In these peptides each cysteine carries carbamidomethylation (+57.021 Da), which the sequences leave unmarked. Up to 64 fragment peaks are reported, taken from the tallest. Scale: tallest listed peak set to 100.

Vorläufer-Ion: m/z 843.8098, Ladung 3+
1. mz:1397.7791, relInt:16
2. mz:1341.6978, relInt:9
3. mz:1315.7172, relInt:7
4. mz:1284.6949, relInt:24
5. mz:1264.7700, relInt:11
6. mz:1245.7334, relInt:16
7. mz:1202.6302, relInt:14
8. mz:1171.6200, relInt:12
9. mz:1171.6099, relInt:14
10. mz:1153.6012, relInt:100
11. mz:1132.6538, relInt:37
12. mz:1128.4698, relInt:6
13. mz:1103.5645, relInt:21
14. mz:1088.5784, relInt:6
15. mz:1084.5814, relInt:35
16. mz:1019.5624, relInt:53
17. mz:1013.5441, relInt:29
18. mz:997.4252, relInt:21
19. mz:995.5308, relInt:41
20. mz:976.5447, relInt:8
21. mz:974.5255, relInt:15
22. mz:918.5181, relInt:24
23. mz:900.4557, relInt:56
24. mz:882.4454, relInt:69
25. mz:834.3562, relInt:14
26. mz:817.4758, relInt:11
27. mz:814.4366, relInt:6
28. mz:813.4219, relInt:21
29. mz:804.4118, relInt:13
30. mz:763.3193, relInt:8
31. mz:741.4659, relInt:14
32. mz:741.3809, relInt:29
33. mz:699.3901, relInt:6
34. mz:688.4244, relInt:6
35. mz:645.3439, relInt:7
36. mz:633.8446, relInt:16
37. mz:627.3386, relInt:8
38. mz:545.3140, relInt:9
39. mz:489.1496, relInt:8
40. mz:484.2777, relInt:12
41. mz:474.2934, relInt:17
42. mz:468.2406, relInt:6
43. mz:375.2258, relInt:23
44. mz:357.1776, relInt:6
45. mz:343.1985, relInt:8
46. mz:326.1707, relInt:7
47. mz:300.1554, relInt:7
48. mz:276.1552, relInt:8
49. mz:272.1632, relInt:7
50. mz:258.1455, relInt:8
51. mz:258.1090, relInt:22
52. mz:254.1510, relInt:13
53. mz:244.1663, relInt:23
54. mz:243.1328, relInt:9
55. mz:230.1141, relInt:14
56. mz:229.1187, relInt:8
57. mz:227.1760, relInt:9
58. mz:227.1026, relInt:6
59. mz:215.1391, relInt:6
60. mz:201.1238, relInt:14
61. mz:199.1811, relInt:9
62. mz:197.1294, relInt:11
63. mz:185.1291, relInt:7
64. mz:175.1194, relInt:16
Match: RSALENAASIASLLLTTETLVVEK 99%
Molecular formula: C110H193N29O38; Theoretical neutral mass: 2528.4061 Da; Error: +0.6 ppm; Matched intensity: 69%; Bond coverage: 14 of 23; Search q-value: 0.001; Precursor neutral mass: 2528.408 Da; Termini: one end was not made by the enzyme; Residues whose order the peaks leave open: R1-A8, T19-L20, E23-K24
Explained peaks: 185.1291 (internal-AL), 197.1294 (internal-LT-18), 199.1811 (internal-LL-28), 201.1238 (internal-SI), 215.1391 (internal-LT), 227.1760 (internal-LL), 229.1187 (internal-VE), 230.1141 (internal-AAS), 243.1328 (internal-LE), 254.1510 (internal-SAL-18), 258.1455 (y2-18), 272.1632 (internal-SAL), 276.1552 (y2), 343.1985 (internal-AASI), 357.1776 (internal-LEN), 375.2258 (y3), 474.2934 (y4), 633.8446 (b13-18^2), 688.4244 (y6), 699.3901 (b14^2), 813.4219 (b8), 817.4758 (y7), 882.4454 (b9-18), 900.4557 (b9), 918.5181 (y8), 995.5308 (b10-18), 1013.5441 (b10), 1019.5624 (y9), 1084.5814 (b11), 1132.6538 (y10), 1153.6012 (b12-18), 1171.6099 (b12), 1245.7334 (y11), 1284.6949 (b13), 1397.7791 (b14)

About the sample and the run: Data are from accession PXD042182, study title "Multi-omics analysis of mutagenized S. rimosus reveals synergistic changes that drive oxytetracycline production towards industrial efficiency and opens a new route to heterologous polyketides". Organism(s): Streptomyces rimosus subsp. rimosus. Sample details: material: cells. Digestion protease: trypsin. The mass spectrometer was Q Exactive HF. Fragment m/z values are singly charged equivalents where a charge could be assigned, and as recorded otherwise.